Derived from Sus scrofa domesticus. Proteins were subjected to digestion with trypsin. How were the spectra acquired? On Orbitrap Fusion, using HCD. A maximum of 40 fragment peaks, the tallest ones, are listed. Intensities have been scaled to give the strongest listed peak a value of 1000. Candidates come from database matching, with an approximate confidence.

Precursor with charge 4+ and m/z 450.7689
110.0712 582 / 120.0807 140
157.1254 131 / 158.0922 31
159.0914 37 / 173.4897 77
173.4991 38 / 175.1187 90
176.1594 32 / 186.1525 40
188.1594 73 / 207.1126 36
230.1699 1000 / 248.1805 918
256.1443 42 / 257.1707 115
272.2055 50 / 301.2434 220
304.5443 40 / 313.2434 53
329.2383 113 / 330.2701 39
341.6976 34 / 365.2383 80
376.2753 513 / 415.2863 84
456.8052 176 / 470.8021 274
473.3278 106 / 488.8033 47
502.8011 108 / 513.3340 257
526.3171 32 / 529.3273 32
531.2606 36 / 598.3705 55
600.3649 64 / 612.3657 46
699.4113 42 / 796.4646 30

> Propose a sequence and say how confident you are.
[+229.1629]-VM[+15.9949]GGGK[+229.1629]PWHK[+229.1629]
Certainty: confident, 99%

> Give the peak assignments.
376.2753: y1
513.3340: y2
257.1707: y2(2+)
699.4113: y3
796.4646: y4
329.2383: b1
502.8011: b6(2+)
341.6976: y3-NH3(2+)
526.3171: b4-CH4SO
301.2434: a1
529.3273: internal-GGGK[+229.1629]
110.0712: imm(H)
159.0914: imm(W)
230.1699: whole tag

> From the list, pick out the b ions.
b1 and b6.

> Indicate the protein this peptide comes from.
Cysteine and glycine rich protein 3 (CSRP3, F6Q6A7), residues 139 to 148 (not unique: other genes encoding it, 1).

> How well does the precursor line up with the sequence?
Using the theoretical m/z of 450.7694, one obtains an error of -1.1 ppm.